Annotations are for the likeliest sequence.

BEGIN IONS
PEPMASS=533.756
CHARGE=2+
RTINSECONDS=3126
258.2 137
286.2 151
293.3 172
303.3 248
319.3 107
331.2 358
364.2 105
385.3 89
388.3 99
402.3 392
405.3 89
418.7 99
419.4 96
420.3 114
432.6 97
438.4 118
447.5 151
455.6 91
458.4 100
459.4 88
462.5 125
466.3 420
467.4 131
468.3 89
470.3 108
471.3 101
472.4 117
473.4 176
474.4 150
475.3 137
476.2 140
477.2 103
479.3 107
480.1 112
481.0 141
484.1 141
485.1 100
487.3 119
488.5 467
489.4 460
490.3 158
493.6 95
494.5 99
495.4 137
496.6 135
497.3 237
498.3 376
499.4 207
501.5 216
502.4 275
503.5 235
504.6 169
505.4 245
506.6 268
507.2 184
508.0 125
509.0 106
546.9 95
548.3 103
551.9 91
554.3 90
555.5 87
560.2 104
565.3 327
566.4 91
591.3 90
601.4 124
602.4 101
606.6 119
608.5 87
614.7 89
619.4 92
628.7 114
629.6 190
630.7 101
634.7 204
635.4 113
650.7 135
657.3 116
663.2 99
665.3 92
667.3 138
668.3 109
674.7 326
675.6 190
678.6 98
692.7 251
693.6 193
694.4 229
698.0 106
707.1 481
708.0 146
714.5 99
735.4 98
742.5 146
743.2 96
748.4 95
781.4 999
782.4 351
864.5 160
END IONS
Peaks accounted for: 319.3 y2 +D(cam)K | 466.3 y3 +F | 565.3 y4 +V | 694.4 y5 +E | 781.4 y6 +S | 286.2 b3 +DGI | 601.4 b6 +SEV | 748.4 b7 +F | 258.2 a3 | 467.4 y3 13C | 566.4 y4 13C | 782.4 y6 13C
Rank 1: DGISEVFD(cam)K
Reliability: 70%
Precursor neutral mass: 1065.497 Da

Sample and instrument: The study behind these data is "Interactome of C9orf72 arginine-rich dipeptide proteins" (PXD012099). The origin of the sample is Drosophila melanogaster. The study identifies in vivo interaction partners of the toxic C9orf72 arginine-rich dipeptide repeat proteins (polyGR, polyPR) in adult Drosophila neurons. Tagged dipeptide proteins were expressed in adult neurons and purified by tandem affinity purification for LC-MS/MS, with polyGA as negative control and three independent replicates. Tandem affinity purification (protein G/streptavidin GSTAP tag, TEV cleavage) of dipeptide proteins from fly heads; trypsin digestion; C8 tip cleanup; nanoLC C18 90 min gradient; LTQ Orbitrap Velos top-15 DDA with CID; Mascot search. Experimental condition: material: brain (adult neurons); genotype: elavGS-driven polyPR (90-100 repeats) with GSTAP tag; treatment: bait: polyPR; extract: tandem affinity purification (GSTAP). Proteins were digested with trypsin. The measurements used LTQ Orbitrap Velos as the mass spectrometer and CID for fragmentation. Fragment masses are of low resolution, good to about 0.5 m/z.